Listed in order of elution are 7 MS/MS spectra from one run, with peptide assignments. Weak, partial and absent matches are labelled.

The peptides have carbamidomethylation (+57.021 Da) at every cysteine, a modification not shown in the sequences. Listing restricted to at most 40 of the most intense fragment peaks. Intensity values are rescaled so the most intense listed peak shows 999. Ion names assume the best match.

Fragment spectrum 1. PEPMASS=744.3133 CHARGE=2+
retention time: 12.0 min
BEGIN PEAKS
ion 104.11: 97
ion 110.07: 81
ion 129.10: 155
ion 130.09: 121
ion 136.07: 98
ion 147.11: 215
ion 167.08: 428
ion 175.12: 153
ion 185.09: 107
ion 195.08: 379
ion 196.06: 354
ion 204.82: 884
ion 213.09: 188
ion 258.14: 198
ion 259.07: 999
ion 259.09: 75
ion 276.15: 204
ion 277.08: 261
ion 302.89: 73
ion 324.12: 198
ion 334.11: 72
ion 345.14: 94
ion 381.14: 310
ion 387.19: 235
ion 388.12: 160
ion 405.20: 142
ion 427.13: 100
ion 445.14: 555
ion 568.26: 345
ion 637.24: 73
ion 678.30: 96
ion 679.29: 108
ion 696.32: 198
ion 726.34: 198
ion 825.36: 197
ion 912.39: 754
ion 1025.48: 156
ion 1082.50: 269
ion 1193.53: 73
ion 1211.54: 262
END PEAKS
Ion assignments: 147.11 = y1 +K | 276.15 = y2 +E | 405.20 = y3 +E | 568.26 = y4 +Y | 696.32 = y5 +Q | 825.36 = y6 +Q(+0.98) | 912.39 = y7 +S | 1025.48 = y8 +L | 1082.50 = y9 +G | 1211.54 = y10 +E | 277.08 = b2 +EM(+15.99) | 129.10 = y1-H2O | 130.09 = y1-NH3 | 258.14 = y2-H2O | 387.19 = y3-H2O | 678.30 = y5-H2O | 679.29 = y5-NH3 | 1193.53 = y10-H2O | 213.09 = b2-CH4SO | 259.07 = b2-H2O | 388.12 = b3-H2O | 445.14 = b4-H2O | 259.09 = int(EE) | 334.11 = int(M(+15.99)EG) | 345.14 = int(SQ(+0.98)Q) | 136.07 = immonium Y
Peptide: EM(+15.99)EGLSQ(+0.98)QYEEK (secure, 99%)
Share of listed intensity explained: 64% | Cleavages seen: 10 of 11 | Order not shown by the fragments: E1-M2

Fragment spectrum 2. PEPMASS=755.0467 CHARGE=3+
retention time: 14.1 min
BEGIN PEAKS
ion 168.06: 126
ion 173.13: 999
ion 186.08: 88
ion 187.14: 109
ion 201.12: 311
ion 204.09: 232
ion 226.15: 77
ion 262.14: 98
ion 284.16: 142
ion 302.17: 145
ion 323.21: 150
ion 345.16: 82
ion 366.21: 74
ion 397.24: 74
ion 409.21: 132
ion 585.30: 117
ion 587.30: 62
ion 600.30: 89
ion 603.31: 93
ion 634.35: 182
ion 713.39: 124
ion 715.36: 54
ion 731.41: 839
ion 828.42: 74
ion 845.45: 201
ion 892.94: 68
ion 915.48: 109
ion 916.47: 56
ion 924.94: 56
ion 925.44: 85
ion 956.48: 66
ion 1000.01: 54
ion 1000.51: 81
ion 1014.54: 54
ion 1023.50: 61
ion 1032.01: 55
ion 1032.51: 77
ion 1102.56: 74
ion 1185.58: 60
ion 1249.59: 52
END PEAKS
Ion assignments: 262.14 = y2 +DK | 409.21 = y3 +F | 634.35 = y5 +PK | 731.41 = y6 +P | 366.21 = y6++ | 845.45 = y7 +N | 1102.56 = y9 +Q(+0.98)Q | 1249.59 = y10 +M(+15.99) | 924.94 = y15++ | 1032.01 = y17++ +TI | 201.12 = b2 +TV | 302.17 = b3 +T | 915.48 = b8 | 1014.54 = b9 +V | 713.39 = y6-H2O | 828.42 = y7-NH3 | 956.48 = y8-NH3 | 1185.58 = y10-CH4SO | 892.94 = y15-CH4SO++ | 1000.01 = y17-CH4SO++ | 1023.50 = y17-NH3++ | 284.16 = b3-H2O | 397.24 = b4-H2O | 173.13 = a2 | 226.15 = int(PK) | 323.21 = int(PPK) | 585.30 = int(PPKFD) | 925.44 = y15++ 13C | 1000.51 = y17-CH4SO++ 13C | 1032.51 = y17++ 13C
Peptide: TVTIKEDQVM(+15.99)Q(+0.98)QNPPKFDK (favoured, 70%); alternatively TVTIKEDQVM(+15.99)QQ(+0.98)NPPKFDK (outside chance, 25%)
These differ only in where the modification sits.

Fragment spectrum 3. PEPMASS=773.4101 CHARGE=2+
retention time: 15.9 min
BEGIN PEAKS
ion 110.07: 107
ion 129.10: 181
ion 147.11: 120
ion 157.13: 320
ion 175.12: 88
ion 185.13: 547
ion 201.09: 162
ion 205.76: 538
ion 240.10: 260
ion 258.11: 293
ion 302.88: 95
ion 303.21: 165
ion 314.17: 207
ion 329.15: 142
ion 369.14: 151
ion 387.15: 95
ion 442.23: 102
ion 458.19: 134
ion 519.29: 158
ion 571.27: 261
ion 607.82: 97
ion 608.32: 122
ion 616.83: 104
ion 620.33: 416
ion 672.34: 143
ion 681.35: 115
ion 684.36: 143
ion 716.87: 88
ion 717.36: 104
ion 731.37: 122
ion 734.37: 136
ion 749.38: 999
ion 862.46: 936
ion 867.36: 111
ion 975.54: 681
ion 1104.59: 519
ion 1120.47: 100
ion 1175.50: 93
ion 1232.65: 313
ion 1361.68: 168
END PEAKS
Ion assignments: 147.11 = y1 +K | 975.54 = y9 | 1104.59 = y10 +Q(+0.98) | 1232.65 = y12 +GA | 616.83 = y12++ | 1361.68 = y13 +E | 681.35 = y13++ | 185.13 = b2 +AI | 314.17 = b3 +E | 442.23 = b5 +GA | 571.27 = b6 +Q(+0.98) | 129.10 = y1-H2O | 607.82 = y12-H2O++ | 608.32 = y12-NH3++ | 672.34 = y13-H2O++ | 157.13 = a2 | 240.10 = int(EGA-H2O) | 258.11 = int(EGA) | 387.15 = int(EGAQ(+0.98))
Peptide: AIEGAQ(+0.98)RAAAMARTK (uncertain, 60%)

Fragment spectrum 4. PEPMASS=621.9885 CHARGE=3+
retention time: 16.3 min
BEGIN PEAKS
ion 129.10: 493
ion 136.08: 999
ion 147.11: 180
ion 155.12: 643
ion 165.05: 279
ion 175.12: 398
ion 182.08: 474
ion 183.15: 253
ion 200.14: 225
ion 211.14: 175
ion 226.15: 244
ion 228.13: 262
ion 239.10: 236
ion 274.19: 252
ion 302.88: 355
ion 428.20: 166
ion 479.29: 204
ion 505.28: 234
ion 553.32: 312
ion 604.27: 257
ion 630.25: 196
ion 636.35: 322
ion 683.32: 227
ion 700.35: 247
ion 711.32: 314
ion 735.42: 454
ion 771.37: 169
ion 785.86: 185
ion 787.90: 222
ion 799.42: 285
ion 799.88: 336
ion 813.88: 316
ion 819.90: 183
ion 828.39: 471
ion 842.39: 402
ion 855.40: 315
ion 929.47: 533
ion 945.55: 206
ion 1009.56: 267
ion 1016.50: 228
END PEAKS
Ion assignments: nothing assigned
Peptide: no reliable match

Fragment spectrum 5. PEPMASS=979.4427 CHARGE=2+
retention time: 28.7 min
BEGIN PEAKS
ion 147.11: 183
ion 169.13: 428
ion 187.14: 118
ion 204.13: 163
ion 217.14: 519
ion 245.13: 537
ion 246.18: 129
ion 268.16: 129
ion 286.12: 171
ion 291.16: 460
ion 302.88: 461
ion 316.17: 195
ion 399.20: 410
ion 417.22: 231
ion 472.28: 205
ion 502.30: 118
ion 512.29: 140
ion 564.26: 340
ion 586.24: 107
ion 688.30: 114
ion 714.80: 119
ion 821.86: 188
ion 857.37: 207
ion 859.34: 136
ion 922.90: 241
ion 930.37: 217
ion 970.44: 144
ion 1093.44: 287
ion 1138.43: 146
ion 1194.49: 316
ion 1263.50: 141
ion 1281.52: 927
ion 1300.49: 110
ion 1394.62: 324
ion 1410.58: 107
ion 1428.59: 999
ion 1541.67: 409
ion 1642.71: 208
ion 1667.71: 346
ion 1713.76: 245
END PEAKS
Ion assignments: 147.11 = y1 +K | 204.13 = y2 +G | 291.16 = y3 +S | 564.26 = y6 +TGD | 859.34 = y9 +SAD(+21.98) | 930.37 = y10 +A | 1093.44 = y11 +Y | 1194.49 = y12 +T | 1281.52 = y13 +S | 1428.59 = y14 +F | 714.80 = y14++ | 1541.67 = y15 +L | 1642.71 = y16 +T | 821.86 = y16++ | 1713.76 = y17 +A | 857.37 = y17++ | 922.90 = y18++ +M | 245.13 = b2 +LM | 316.17 = b3 +A | 417.22 = b4 +T | 1394.62 = b13 | 1667.71 = b16 +TGD | 1263.50 = y13-H2O | 1410.58 = y14-H2O | 399.20 = b4-H2O | 512.29 = b5-H2O | 217.14 = a2 | 970.44 = p-H2O++
Peptide: LMATLFSTYASADTGDSGK + a sodium ion in place of a proton (+21.982 Da) (site open) (probable, 90%)

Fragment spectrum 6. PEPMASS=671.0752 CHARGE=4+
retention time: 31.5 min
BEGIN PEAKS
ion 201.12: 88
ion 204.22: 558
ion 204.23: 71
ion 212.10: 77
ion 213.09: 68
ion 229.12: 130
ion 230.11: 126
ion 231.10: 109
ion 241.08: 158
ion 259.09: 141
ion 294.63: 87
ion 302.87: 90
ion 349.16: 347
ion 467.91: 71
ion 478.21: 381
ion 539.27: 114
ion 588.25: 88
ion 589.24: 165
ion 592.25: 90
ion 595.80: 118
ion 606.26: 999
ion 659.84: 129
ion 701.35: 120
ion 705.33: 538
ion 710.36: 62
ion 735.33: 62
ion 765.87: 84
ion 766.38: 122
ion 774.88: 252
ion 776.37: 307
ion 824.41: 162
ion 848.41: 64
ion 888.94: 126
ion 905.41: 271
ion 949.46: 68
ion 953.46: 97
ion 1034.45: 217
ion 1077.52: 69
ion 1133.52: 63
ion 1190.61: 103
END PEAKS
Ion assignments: 349.16 = y2 +CR(+14.02) | 478.21 = y3 +E | 606.26 = y4 +Q | 705.33 = y5 +V | 776.37 = y6 +A | 905.41 = y7 +E | 1034.45 = y8 +E | 1133.52 = y9 +V | 735.33 = b6 | 848.41 = b7 +L | 949.46 = b8 +T | 1077.52 = b9 +Q | 539.27 = b9++ | 1190.61 = b10 +L | 595.80 = b10++ | 659.84 = b11++ +Q | 710.36 = b12++ +T | 774.88 = b13++ +E | 824.41 = b14++ +V | 888.94 = b15++ +E | 953.46 = b16++ +E | 588.25 = y4-H2O | 589.24 = y4-NH3 | 294.63 = y4-H2O++ | 701.35 = b12-H2O++ | 765.87 = b13-H2O++ | 201.12 = int(DL-CO) | 212.10 = int(TQ-H2O) | 213.09 = int(TE-H2O) | 229.12 = int(DL) | 230.11 = int(TQ) | 231.10 = int(TE) | 241.08 = int(EE-H2O) | 259.09 = int(EE) | 766.38 = b13-H2O++ 13C
Peptide: KKM(+15.99)ESDLTQLQTEVEEAVQECR(+14.02) (favoured, 80%); alternatively KKM(+15.99)ESDLTQLQTEVEEAVQE(+14.02)CR (outside chance, 10%)
These differ only in where the modification sits.

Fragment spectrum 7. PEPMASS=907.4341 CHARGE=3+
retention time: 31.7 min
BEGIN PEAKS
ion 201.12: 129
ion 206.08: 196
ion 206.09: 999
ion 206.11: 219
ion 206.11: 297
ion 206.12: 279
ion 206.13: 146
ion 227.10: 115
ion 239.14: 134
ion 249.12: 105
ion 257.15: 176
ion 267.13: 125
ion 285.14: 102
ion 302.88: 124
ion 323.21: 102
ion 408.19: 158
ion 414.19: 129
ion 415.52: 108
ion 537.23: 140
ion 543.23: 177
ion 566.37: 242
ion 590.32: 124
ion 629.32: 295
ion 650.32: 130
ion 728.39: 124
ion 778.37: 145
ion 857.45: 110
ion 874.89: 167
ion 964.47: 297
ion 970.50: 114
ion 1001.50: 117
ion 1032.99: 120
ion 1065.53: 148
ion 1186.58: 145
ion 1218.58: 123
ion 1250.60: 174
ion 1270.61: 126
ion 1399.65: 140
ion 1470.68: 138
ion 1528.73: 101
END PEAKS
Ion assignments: 408.19 = y3 +M(+15.99)NK | 537.23 = y4 +E | 650.32 = y5 +I | 778.37 = y6 +Q | 964.47 = y8 +SV | 1065.53 = y9 +T | 1250.60 = y12 +GGA | 1032.99 = y19++ | 1218.58 = y22++ +EEI | 285.14 = b2 +(+42.01)-EL | 414.19 = b3 +E | 543.23 = b4 +E | 1270.61 = b10 | 1399.65 = b11 +E | 1470.68 = b12 +A | 1186.58 = y22-CH4SO++ | 267.13 = b2-H2O | 257.15 = a2
Peptide: (+42.01)-ELEEISERLEEAGGATSVQIEM(+15.99)NK (probable, 85%)
Share of listed intensity explained: 38% | Cleavages seen: 13 of 23 | Order not shown by the fragments: E1-L2, S6-E10, G13-A15, S17-V18, M22-K24

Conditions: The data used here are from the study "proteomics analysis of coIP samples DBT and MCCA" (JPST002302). Taxonomy: Mus musculus. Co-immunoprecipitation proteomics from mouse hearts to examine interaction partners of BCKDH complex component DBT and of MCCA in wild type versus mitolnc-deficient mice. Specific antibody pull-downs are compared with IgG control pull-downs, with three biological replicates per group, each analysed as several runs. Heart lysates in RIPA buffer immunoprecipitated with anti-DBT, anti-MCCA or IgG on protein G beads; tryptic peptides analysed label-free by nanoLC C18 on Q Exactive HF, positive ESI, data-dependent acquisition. Conditions of this sample: genotype: wild type; treatment: anti-MCCA antibody pull-down. Digestion enzyme: trypsin. Ion dissociation was performed by HCD.